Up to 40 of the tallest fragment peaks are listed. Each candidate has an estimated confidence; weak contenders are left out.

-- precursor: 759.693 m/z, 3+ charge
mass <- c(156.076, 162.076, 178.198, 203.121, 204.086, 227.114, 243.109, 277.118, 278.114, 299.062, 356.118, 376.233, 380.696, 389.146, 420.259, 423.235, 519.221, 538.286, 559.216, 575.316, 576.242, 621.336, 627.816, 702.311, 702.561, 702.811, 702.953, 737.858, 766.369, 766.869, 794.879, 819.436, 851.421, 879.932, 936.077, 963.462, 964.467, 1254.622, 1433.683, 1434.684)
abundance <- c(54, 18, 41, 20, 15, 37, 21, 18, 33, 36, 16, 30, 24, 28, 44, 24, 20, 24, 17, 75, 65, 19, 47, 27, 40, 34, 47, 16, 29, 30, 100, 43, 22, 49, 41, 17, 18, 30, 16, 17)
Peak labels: 156.076: y1; 227.114: y2; 423.235: y4; 621.336: y6; 819.436: y8; 1254.622: y12; 627.816: y12^2; 737.858: y14^2; 766.369: y15^2; 794.879: y16^2; 851.421: y17^2; 879.932: y18^2; 277.118: b2; 519.221: b4; 576.242: b5; 559.216: b5-NH3; 243.109: NQ internal; 278.114: YN internal; 766.869: y15^2 13C
What it could be: {"[Acetyl]-AYNQGLGGGYPNSHPTPTPVAH": 0.99}
Theoretical neutral mass: 2276.0610 Da; Cleavages seen: 12 of 21; Protein: Tubby C-terminal domain-containing protein (LOC112290010, A9T2I3); Protein positions: 2-23; Protein's organism: Physcomitrium patens; Observed mass: 2276.057 Da; Order not shown by the fragments: A1-Y2, N3-Q4, G9-Y10, P11-H14, P15-T16, P17-T18, P19-V20

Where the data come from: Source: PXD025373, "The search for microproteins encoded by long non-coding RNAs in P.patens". Organism(s): Physcomitrium patens. Endogenous peptide extraction as described previously; LC-MS/MS on a Q Exactive HF. Sample conditions: material: gametophore; extract: endogenous peptides. The peptides went into the measurement without being digested by a protease. Precursors were fragmented using HCD; instrument: Q Exactive HF.